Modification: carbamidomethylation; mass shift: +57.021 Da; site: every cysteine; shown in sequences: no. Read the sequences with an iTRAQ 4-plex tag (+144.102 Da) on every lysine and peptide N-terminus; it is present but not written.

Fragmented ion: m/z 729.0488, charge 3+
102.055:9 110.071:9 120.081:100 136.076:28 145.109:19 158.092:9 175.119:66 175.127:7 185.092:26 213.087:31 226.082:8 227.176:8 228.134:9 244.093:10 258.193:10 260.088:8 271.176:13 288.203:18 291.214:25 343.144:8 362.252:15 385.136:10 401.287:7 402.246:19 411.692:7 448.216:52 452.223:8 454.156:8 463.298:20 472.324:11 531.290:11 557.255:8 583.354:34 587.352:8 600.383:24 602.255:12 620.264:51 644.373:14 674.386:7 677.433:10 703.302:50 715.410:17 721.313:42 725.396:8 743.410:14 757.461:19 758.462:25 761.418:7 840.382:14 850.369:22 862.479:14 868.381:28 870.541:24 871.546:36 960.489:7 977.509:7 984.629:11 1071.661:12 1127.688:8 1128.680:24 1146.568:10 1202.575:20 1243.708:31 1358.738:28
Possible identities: {"LISESSPMNEFETLTAK": "99%"}
Modified residues: only the fixed ones | Elemental formula: C90[13C]6H157N21[15N]2O32S | Monoisotopic mass: 2184.1228 Da | Mass error: +0.8 ppm | Matched intensity: 20% | Protein: Kinesin-like protein KIF21A (Kif21a, Q9QXL2) | Position in protein: 253-269 | Observed mass: 2184.125 Da | Residues the ladder does not order: I2-E4, P7-E12, T13-L14
Peak assignments: immonium F = 120.081 | y1 = 291.214 | y3 = 463.298 | whole tag = 145.109 | y2 = 362.252 | b6-H2O = 743.410 | b1 = 258.193 | y5 = 677.433 | immonium E = 102.055 | b4 = 587.352 | b5 = 674.386 | b6 = 761.418

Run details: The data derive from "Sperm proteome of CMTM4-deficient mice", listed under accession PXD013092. The specimen is from Mus musculus. Recorded for this sample: material: sperm; itraq mix: Cmtm4 knockout and wild type. Protease: trypsin. Data were collected on Q Exactive.